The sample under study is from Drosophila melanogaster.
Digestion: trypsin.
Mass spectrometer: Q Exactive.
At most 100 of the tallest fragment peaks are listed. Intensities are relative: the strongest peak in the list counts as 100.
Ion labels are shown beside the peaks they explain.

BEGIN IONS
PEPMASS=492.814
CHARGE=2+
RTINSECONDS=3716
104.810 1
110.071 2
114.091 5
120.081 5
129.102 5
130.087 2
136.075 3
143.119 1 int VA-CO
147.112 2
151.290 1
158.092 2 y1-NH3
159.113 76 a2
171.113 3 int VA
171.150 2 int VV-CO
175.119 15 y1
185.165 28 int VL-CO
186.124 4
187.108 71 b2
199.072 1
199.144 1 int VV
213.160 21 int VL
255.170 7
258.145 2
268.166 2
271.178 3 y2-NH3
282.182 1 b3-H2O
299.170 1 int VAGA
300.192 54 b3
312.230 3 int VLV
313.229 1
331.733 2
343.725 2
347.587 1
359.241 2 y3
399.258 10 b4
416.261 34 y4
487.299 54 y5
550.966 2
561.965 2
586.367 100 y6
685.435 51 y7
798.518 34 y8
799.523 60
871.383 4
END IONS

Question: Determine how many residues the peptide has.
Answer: 10 residues in total.

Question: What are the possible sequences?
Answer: SVLVVAGALR
How sure: 0.99

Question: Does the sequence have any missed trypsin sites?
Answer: There are none.